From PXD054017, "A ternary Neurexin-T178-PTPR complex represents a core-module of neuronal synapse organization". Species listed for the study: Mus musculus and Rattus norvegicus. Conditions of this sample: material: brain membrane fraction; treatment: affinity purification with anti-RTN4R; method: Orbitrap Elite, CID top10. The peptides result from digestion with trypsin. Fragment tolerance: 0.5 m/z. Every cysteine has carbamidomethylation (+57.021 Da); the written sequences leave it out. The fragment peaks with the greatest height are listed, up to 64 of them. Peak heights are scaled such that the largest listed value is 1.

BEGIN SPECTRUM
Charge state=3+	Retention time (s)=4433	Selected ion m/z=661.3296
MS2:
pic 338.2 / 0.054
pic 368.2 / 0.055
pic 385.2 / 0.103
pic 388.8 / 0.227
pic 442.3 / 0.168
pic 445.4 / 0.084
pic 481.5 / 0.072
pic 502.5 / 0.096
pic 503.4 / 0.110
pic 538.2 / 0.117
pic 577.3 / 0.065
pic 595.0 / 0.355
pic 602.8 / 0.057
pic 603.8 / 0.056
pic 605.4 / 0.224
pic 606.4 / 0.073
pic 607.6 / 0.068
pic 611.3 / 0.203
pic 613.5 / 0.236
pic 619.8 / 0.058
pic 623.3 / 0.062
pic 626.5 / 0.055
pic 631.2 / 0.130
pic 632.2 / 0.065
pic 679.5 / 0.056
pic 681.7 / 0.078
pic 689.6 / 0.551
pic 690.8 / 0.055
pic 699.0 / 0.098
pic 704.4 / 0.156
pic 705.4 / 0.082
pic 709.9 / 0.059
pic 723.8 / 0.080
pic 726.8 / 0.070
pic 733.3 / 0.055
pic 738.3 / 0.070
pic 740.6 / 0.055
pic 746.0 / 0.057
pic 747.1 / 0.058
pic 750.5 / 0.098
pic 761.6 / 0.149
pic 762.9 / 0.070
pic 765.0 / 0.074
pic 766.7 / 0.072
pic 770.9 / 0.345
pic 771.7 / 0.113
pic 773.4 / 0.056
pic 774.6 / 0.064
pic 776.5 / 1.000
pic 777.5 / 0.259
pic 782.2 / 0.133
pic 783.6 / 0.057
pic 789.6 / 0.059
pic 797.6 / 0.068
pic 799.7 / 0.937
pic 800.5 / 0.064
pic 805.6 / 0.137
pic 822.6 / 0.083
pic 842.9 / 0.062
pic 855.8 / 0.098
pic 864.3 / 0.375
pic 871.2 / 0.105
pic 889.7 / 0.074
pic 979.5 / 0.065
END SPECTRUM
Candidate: (fo)-NLEGYVGFANLPNQVYR (fairly confident)
PTMs: formylation on the N-terminus
Calculated mass: 1980.9694 Da
Precursor mass error: -1.2 ppm
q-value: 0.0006
Fragment ions: y2 at 338.2 | y5 at 679.5 | y6 at 776.5 | y6^2 at 388.8 | y7^2 at 445.4 | y8^2 at 502.5 | y9^2 at 538.2 | y10^2 at 611.3 | y12^2 at 689.6 | y13^2 at 770.9 | y14^2 at 799.7 | y15^2 at 864.3 | b3 at 385.2 | b4 at 442.3 | b5 at 605.4 | b6 at 704.4 | b9 at 979.5 | b14^2 at 773.4 | b3-NH3 at 368.2 | b11-H2O^2 at 595.0 | b5+i at 606.4 | b6+i at 705.4 | y6+i at 777.5